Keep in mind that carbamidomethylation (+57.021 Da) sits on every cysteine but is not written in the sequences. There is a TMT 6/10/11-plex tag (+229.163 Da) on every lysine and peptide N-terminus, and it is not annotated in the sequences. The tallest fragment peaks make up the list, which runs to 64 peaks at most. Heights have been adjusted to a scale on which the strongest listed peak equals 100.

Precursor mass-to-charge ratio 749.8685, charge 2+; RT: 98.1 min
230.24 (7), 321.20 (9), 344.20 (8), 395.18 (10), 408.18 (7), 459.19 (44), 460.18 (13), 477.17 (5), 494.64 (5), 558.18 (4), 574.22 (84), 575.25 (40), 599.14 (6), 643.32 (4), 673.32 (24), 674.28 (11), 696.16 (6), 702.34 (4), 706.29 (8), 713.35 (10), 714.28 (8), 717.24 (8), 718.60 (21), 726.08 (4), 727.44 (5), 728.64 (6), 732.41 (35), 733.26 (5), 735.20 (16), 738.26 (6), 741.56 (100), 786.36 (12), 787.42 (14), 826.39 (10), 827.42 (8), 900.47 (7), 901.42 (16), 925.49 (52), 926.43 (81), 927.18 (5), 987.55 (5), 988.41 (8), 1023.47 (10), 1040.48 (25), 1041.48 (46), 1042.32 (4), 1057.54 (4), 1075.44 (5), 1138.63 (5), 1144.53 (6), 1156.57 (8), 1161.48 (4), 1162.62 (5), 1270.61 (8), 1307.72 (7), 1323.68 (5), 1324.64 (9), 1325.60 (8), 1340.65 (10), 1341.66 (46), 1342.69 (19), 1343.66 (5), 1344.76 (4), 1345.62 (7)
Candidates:
- NDDVINSSSYR, 0.99
PTMs: only the fixed ones; Elemental formula: C59[13C]4H100N17[15N]O24; Calculated monoisotopic mass: 1497.7262 Da; Intensity explained: 42%; Backbone bonds with an ion: 9 of 10; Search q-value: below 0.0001; Protein: Acyl-coenzyme A synthetase ACSM5, mitochondrial (Acsm5, Q6AYT9); Residues: 470-480; Species: Rattus norvegicus; Neutral mass: 1497.722 Da
Interpreted peaks: y5 at 599.14; y6 at 713.35; y7 at 826.39; y8 at 925.49; y9 at 1040.48; b1 at 344.20; b2 at 459.19; b3 at 574.22; b4 at 673.32; b5 at 786.36; b6 at 900.47; b7 at 987.55; b9 at 1161.48; b10 at 1324.64; y2-NH3 at 321.20; y3-NH3 at 408.18; y9-NH3 at 1023.47; b8-NH3 at 1057.54; b9-NH3 at 1144.53; b10-NH3 at 1307.72; b2 iso1 at 460.18; b3 iso1 at 575.25; b4 iso1 at 674.28; b10 iso1 at 1325.60

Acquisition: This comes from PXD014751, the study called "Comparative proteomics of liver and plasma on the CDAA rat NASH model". The sample analysed here came from Rattus norvegicus. The sample: strain: Han Wistar (RjHan:WI); time: 12 weeks on diet; diet: CDAA and CSAA animals mixed in one TMT plex. The proteins had been digested by trypsin. Data were collected with CID fragmentation on Orbitrap Fusion Lumos. MS2 resolution: low (0.5 m/z tolerance).